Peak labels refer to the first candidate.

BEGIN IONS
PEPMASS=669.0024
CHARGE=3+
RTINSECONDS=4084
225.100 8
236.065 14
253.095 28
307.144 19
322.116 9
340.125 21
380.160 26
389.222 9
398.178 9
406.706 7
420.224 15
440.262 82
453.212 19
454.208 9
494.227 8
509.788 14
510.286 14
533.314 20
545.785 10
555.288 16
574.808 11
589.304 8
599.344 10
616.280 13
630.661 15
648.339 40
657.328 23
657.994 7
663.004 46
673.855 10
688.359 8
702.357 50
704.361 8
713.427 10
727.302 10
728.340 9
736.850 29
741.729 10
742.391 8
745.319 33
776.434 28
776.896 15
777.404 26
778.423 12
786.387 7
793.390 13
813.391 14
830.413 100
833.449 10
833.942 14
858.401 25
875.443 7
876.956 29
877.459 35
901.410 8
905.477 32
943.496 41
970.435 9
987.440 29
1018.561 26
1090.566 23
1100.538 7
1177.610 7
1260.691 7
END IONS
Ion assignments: 307.144: y2+ +C(+57.02)K, 420.224: y3+ +L, 533.314: y4+ +I, 648.339: y5+ +D, 776.434: y6+ +K, 905.477: y7+ +E, 1018.561: y8+ +I, 509.788: y8++, 1260.691: y10+ +LE, 776.896: y12++ +YE, 833.449: y13++ +I, 876.956: y14++ +S, 630.661: y15+++ +H, 253.095: b2+ +DH, 340.125: b3+ +S, 453.212: b4+ +I, 616.280: b5+ +Y, 745.319: b6+ +E, 858.401: b7+ +L, 987.440: b8+ +E, 494.227: b8++, 1100.538: b9+ +I, 736.850: b12++ +EKD, 793.390: b13++ +I, 322.116: b3-H2O+, 727.302: b6-H2O+, 728.340: b12-NH3++, 225.100: a2+, 663.004: precursor-H2O+++, 510.286: y8++ iso1, 777.404: y12++ iso1, 877.459: y14++ iso1
Sequences that fit:
1. DHSIYELEIEKDILC(+57.02)K - 99%
Mods: carbamidomethylation on C15; Chemical formula: C88H141N21O30S; Theoretical neutral mass: 2003.9874 Da; Mass error: -1.0 ppm; Residues whose order the peaks leave open: C15-K16

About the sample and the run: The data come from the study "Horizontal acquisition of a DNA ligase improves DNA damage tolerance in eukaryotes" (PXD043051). The sample comes from Adineta vaga. The sample: material: whole animal soluble protein extract. The peptides result from digestion with trypsin. The mass spectrometer used for acquisition was timsTOF Pro.